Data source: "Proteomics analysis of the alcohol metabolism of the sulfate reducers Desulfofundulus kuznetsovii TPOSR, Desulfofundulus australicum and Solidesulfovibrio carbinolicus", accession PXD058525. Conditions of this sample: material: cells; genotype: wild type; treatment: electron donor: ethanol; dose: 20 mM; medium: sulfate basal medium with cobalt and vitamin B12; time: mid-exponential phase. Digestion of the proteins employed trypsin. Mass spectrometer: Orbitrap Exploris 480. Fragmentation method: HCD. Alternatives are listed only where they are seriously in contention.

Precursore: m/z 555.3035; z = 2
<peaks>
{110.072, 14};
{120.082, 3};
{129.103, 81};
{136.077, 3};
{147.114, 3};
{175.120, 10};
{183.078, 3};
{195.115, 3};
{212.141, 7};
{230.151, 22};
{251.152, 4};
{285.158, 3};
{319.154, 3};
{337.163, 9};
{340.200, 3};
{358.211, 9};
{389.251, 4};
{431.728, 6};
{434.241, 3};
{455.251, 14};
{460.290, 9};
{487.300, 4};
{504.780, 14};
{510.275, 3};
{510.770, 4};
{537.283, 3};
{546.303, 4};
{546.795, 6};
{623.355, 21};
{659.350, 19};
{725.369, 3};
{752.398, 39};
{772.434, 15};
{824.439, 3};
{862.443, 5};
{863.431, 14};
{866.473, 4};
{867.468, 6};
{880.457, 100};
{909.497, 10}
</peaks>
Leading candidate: TKQEYATLR
Match probability: 0.99
Molecular formula: C48H80N14O16; Error: +4.3 ppm; Backbone bonds with an ion: 7 of 8; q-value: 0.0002; Protein match: Mechanosensitive ion channel protein (C3Y92_12875, A0A4P6HLP7); Position in protein: 132-140; Order taken from the database: T7-L8
Ions assigned: [(175.120, "y1"), (389.251, "y3"), (460.290, "y4"), (623.355, "y5"), (752.398, "y6"), (880.457, "y7"), (504.780, "y8^2"), (230.151, "b2"), (358.211, "b3"), (862.443, "y7-H2O"), (863.431, "y7-NH3"), (431.728, "y7-H2O^2"), (212.141, "b2-H2O"), (340.200, "b3-H2O"), (546.303, "precursor-H2O^2"), (546.795, "precursor-NH3^2"), (136.077, "Imm-Y")]